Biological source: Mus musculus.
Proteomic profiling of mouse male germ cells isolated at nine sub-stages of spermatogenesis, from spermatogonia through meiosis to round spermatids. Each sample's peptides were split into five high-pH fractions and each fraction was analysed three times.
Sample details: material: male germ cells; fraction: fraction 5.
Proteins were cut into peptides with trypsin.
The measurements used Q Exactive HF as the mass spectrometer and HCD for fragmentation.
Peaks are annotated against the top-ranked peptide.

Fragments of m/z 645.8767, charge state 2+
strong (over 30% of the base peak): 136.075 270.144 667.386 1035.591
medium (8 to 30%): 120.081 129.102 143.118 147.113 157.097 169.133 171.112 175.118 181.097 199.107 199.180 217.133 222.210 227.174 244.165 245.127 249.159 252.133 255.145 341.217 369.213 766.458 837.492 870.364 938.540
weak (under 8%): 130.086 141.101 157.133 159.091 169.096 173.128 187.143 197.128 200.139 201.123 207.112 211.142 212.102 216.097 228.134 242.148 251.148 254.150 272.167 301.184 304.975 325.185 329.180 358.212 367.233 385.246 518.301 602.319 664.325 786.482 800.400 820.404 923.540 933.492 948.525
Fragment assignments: 129.102 = a2, 157.097 = b2, 175.118 = y1, 252.133 = int. PTA-18, 254.150 = int. GVP, 255.145 = y2-17, 270.144 = int. PTA, 325.185 = int. PNL, 369.213 = int. VPTA, 518.301 = y10^2, 667.386 = y6, 766.458 = y7, 837.492 = y8, 938.540 = y9, 1035.591 = y10
Interpretation: VGVPTAVPNLAPR (confidence 0.99)
Modifications: none
Matched intensity: 47%
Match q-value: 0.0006
Precursor neutral mass: 1289.739 Da
Order not fixed by the main ion series: V1-G2, P8-P12